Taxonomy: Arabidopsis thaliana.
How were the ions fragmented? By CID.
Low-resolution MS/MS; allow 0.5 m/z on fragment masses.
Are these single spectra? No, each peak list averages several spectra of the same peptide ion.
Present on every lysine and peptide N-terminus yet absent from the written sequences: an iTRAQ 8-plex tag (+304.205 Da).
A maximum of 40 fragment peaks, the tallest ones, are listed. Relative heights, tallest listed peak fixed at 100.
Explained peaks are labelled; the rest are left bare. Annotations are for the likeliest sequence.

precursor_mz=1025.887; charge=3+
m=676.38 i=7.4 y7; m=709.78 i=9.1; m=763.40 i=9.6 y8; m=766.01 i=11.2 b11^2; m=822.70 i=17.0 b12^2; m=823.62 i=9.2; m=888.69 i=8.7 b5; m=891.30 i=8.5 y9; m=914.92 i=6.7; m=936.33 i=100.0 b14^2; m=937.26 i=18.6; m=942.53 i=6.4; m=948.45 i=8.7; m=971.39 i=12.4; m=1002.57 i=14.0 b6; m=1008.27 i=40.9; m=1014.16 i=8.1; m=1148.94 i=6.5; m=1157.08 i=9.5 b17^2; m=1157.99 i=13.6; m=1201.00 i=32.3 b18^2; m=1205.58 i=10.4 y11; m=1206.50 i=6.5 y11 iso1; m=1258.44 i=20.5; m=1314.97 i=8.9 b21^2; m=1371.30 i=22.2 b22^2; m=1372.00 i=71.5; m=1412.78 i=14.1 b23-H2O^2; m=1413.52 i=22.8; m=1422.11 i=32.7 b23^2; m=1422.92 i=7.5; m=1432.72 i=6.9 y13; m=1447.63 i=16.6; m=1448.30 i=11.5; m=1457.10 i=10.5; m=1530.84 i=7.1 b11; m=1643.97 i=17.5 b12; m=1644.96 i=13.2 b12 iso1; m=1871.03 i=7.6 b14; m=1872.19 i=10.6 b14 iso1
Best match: MIILLNQATDIINLWQQSGGNLTSQ, 0.90
Modified residues: only the fixed ones; Elemental formula: C128[13C]7H223N36[15N]O42S; Monoisotopic mass: 3074.6377 Da; Matched intensity: 56%; Backbone bonds with an ion: 11 of 24; Species: Arabidopsis thaliana